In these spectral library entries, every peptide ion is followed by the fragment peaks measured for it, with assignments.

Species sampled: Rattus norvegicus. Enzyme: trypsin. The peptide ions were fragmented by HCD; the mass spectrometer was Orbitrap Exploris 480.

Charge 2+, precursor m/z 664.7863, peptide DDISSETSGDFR
110.071 5
129.102 7
130.086 3
136.076 5
147.113 7
171.113 3
175.119 7 y1
181.097 4
185.056 5
185.164 4
199.107 4
201.123 11 int IS
203.066 8 a2
228.135 7
231.061 24 b2
274.187 5
280.166 3
298.177 3
316.151 9 a3
322.187 35 y2
344.145 17 b3
413.168 8 b4-H2O
431.176 9 b4
494.236 8 y4
581.269 18 y5
682.315 37 y6
803.403 5
811.358 21 y7
839.398 4
880.377 4 y8-H2O
898.388 51 y8
916.495 5
917.491 5
949.396 6
967.414 9 y9-H2O
985.422 100 y9
1002.445 5
1013.528 5
1098.509 4 y10
1101.523 4
Confidence in the match: 0.99

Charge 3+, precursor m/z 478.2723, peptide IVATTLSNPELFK
120.081 16 immonium F
127.087 7
129.102 11 y1-H2O
130.086 7 y1-NH3
145.098 10 int AT-CO
147.112 25 y1
173.092 9 int AT
185.092 6
185.165 71 a2
187.144 13
199.108 7 int PE-CO
199.181 8
202.083 13 int SN
213.160 34 b2
227.102 21 int PE
238.119 9
256.130 22
284.197 7 b3
294.182 19 y2
298.176 6
317.184 46 y5^2+
340.184 20
357.179 19
367.234 7 b4-H2O
369.214 9
407.266 14 y3
450.272 17
468.281 28 b5-H2O
486.294 10 b5
536.310 12 y4
591.306 7
607.301 6
615.356 6 y5-H2O
633.362 100 y5
671.302 7
728.429 11
747.399 23 y6
817.409 7 y7-NH3
834.437 38 y7
947.528 9 y8
Confidence in the match: 0.99